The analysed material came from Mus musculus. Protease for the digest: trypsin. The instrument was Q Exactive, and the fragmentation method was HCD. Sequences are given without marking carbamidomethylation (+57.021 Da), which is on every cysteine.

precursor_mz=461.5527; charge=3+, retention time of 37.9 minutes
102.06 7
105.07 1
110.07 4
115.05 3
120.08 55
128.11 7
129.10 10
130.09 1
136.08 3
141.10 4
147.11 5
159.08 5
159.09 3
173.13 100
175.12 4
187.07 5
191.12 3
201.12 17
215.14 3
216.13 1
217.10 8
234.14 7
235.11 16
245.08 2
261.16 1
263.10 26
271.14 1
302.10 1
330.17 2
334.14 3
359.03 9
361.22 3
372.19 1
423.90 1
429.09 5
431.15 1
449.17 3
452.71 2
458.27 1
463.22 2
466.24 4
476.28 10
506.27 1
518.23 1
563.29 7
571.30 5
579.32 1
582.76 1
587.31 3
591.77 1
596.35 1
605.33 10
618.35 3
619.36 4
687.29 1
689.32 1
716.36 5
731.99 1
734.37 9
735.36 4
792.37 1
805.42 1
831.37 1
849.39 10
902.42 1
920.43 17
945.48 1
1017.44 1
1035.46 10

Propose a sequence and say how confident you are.
* SIFDADEEK(+114.04)SK	0.99

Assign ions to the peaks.
y1 147.11
y2 234.14
y3 476.28
y4 605.33
y5 734.37
y6 849.39
y7 920.43
y8 1035.46
y8++ 518.23
y9++ 591.77
b2 201.12
b4 463.22
y1-H2O 129.10
y1-NH3 130.09
y2-H2O 216.13
y3-H2O 458.27
y4-H2O 587.31
y5-H2O 716.36
y6-H2O 831.37
y7-H2O 902.42
y8-H2O 1017.44
y9-H2O++ 582.76
a2 173.13
internal-DA-CO 159.08
internal-DA 187.07
internal-FD-CO 235.11
internal-DE 245.08
internal-IF 261.16
internal-FD 263.10
internal-DAD 302.10
internal-K(+114.04)S 330.17
internal-FDA 334.14
internal-EK(+114.04) 372.19
internal-FDAD 449.17
Imm-E 102.06
Imm-F 120.08

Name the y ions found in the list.
y1, y2, y3, y4, y5, y6, y7, y8 and y9.

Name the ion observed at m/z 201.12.
At m/z 201.12 the ion is b2, which denotes the first 2 residues (SI), charge 1+.

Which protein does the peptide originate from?
ADP-ribosylation factor-binding protein GGA2 (Gga2, Q6P5E6), residues 185 to 195.

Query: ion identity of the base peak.
The ion a2 gives the peak at m/z 173.13; it corresponds to the first 2 residues (SI), charge 1+, minus CO.